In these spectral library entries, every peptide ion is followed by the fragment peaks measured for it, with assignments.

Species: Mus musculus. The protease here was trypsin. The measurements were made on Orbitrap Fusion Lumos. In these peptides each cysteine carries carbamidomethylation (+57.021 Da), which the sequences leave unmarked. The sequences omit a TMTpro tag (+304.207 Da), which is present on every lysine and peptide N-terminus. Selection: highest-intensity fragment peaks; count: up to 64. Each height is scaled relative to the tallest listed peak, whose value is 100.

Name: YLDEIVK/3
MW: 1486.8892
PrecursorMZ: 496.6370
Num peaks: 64
110.071 2
120.081 5
136.076 8 Y immonium
158.092 2
175.119 4
185.056 3
185.165 3
197.128 2
215.139 3
229.118 2 int(LD)
230.170 12
232.177 3
245.077 7 int(DE)
276.167 6
305.214 13 cleaved tag
376.252 3
388.287 3
405.210 3
418.298 7
434.257 13
440.283 11 a1
450.317 2
451.320 100 y1
452.283 6
461.304 2
468.278 44 b1
475.320 4
505.330 3
520.305 2
535.255 2
536.257 3
547.341 19
550.388 68 y2
553.367 3 a2
562.352 6
563.354 10 b2-H2O
565.366 9
581.361 20 b2
598.388 2
604.362 5
647.440 2
648.443 5
657.375 5
663.472 4 y3
673.385 3
675.436 3
676.439 10
678.381 7 b3-H2O
679.384 13
696.388 82 b3
698.318 4
699.320 9
749.418 4
750.421 11
754.427 4
765.397 2
766.394 3
797.436 24 a4
825.431 96 b4
851.470 3
879.464 7
910.520 4 a5
938.514 7 b5
1331.721 4
Confidence: 98%

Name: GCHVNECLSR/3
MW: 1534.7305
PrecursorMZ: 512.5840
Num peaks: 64
110.071 56 H immonium
112.087 4 R-NH3 immonium
136.075 4
158.092 8 y1-NH3
175.119 41 y1
200.139 3
209.139 3
230.170 9
232.177 3
244.093 5 int(NE)
245.124 5 y2-NH3
246.127 5
255.108 4
261.659 4
262.151 4 y2
270.664 4
272.135 9
284.662 4
289.162 3
305.214 7 cleaved tag
313.114 3
323.225 3
330.166 14 b3(2+)
362.236 15 b1
365.703 3
375.235 3 y3
379.262 5
404.123 8 int(NEC)
406.262 3
431.257 9
436.722 3 b5(2+)
451.320 9
489.277 16
494.271 25 a2
521.263 3
522.266 55 b2
535.265 14 y4
535.304 6
604.326 3
622.336 15
631.330 61 a3
646.297 4 y5-H2O
659.325 11 b3
664.307 10 y5
735.421 4
760.339 3 y6-H2O
761.324 9 y6-NH3
778.350 48 y6
789.318 9
794.412 5
819.413 7
846.416 14
848.422 26
860.392 3 y7-NH3
863.441 29
865.447 31
866.448 100
877.418 25 y7
888.387 3
893.438 3
894.441 7
1014.476 7 y8
1023.574 59
1224.573 4
Confidence: 99%

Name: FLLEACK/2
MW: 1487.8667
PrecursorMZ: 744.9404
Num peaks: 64
110.071 29
120.080 46 F immonium
136.075 39
144.102 8
157.097 6
159.091 5
165.102 6
169.133 9
171.113 6
175.119 19
181.589 8
199.180 6 int(LL-CO)
201.123 5
227.176 5 int(LL)
228.154 5
230.170 56
232.177 9
272.172 6
305.214 52 cleaved tag
310.214 6
311.002 6
323.225 20
340.946 5
375.198 5
376.252 7
388.287 9
391.753 5
418.299 13
424.288 29 a1
434.257 8
451.319 91 y1
452.282 54 b1
468.279 7
489.335 7
495.338 6
519.769 5
537.372 10 a2
548.371 9
550.385 7
564.405 10
565.366 45 b2
611.349 17 y2
614.384 6
645.387 16
650.458 8 a3
663.398 13
678.450 27 b3
682.387 22 y3
779.492 6
807.492 26 b4
811.429 15 y4
826.462 19
878.528 16 b5
879.362 5
924.514 10 y5
973.532 7
1037.597 14 y6
1064.138 5
1104.045 6
1259.716 7
1293.129 5
1328.738 28
1331.749 100
1403.977 5
Confidence: 90%
Close rivals: FLIEACK, probability 5%

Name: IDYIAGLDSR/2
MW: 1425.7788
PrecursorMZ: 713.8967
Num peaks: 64
110.071 4
115.086 2
116.070 2
120.080 7
136.075 8 Y immonium
143.117 2
157.108 2 y1-H2O
158.092 8 y1-NH3
169.097 2
175.119 17 y1
181.580 3
198.076 10
202.118 2
203.066 2 int(DS)
229.118 2 int(LD)
230.170 10
232.177 3
242.149 2 int(IAG)
244.140 3 y2-H2O
245.124 8 y2-NH3
251.102 2 int(DY-CO)
262.151 95 y2
279.097 4 int(DY)
286.139 2 int(GLD)
298.136 3
305.214 18 cleaved tag
323.225 3
357.176 3 int(AGLD)
360.151 5 y3-NH3
377.178 3 y3
388.288 10
390.303 8 a1
392.181 3 int(DYI)
418.298 10 b1
451.320 11
505.292 2
522.357 3
533.325 20 b2
547.283 4 y5
548.370 2
618.320 5 y6
626.359 2
628.340 4
668.393 5 a3
696.388 16 b3
731.402 4 y7
761.419 3
781.475 2 a4
809.471 9 b4
824.461 4
880.507 3 b5
894.467 44 y8
937.534 8 b6
992.465 3 y9-NH3
1009.493 8 y9
1165.641 3 b8
1179.601 2
1197.621 6
1249.628 4
1251.637 16
1254.640 10
1266.649 10
1270.660 100
1296.650 3
Confidence: 99%

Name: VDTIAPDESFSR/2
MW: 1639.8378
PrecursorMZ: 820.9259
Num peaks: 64
110.071 11
116.070 4
120.080 13 F immonium
136.075 6
158.092 10 y1-NH3
173.128 16
175.119 38 y1
201.123 10
213.086 13 int(PD)
230.170 29
232.176 6
245.124 11 y2-NH3
276.166 7
305.214 23 cleaved tag
319.194 4
323.224 15
337.201 7
342.129 14 int(PDE)
376.252 4
376.287 12 a1
388.287 5
392.193 4 y3-NH3
401.202 4 int(DTIA)
404.282 19 b1
409.219 4 y3
411.150 9
418.298 8
429.160 5 int(PDES)
451.320 15
466.367 5
467.370 5
496.251 23 y4
519.309 16 b2
607.284 8 y5-H2O
608.265 4 y5-NH3
611.349 4
612.320 5
620.357 18 b3
625.293 66 y5
628.341 10
661.463 7
673.393 6
680.289 4
705.445 4 a4
723.297 4 y6-NH3
727.376 4
733.441 12 b4
765.423 4
804.477 15 b5
814.510 4
837.372 18 y7
889.490 4
908.408 11 y8
952.498 7
1104.531 7 y10-H2O
1122.540 47 y10
1128.537 4
1237.567 9 y11
1393.629 4
1411.675 6
1463.686 7
1466.696 25
1480.716 7
1483.715 100
Confidence: 99%